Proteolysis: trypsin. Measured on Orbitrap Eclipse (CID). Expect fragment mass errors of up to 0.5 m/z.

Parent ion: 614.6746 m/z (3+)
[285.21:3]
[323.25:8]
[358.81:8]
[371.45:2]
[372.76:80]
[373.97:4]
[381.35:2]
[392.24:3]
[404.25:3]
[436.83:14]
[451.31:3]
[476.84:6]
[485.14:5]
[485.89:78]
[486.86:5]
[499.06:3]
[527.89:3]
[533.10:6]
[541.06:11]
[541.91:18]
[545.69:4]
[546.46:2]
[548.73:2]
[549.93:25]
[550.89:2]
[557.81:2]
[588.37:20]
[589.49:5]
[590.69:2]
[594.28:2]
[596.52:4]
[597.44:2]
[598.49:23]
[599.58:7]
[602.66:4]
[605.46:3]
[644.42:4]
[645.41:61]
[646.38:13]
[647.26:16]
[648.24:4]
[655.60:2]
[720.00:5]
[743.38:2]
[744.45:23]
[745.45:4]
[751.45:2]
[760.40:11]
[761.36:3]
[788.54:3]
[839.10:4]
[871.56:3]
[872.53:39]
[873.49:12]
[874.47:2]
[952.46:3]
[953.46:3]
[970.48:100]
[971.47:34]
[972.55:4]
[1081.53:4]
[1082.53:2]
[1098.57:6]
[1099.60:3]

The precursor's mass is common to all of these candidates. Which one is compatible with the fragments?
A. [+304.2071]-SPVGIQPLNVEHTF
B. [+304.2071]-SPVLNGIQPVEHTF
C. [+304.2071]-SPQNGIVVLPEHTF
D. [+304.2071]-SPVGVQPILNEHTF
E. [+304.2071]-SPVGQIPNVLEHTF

The answer is D.

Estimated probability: 0.99
Peak annotations:
323.25 → b4(2+)
372.76 → b5(2+)
392.24 → b1
404.25 → y3
436.83 → b6(2+)
485.89 → y8(2+)
541.91 → b8(2+)
549.93 → y9(2+)
588.37 → b3
598.49 → b9(2+)
645.41 → b4
646.38 → b4 M+1
647.26 → y5
648.24 → y5 M+1
655.60 → b10(2+)
720.00 → b11(2+)
744.45 → b5
745.45 → b5 M+1
760.40 → y6
761.36 → y6 M+1
788.54 → b12(2+)
839.10 → b13(2+)
872.53 → b6
970.48 → y8
971.47 → y8 M+1
1081.53 → y9-17
1098.57 → y9
1099.60 → y9 M+1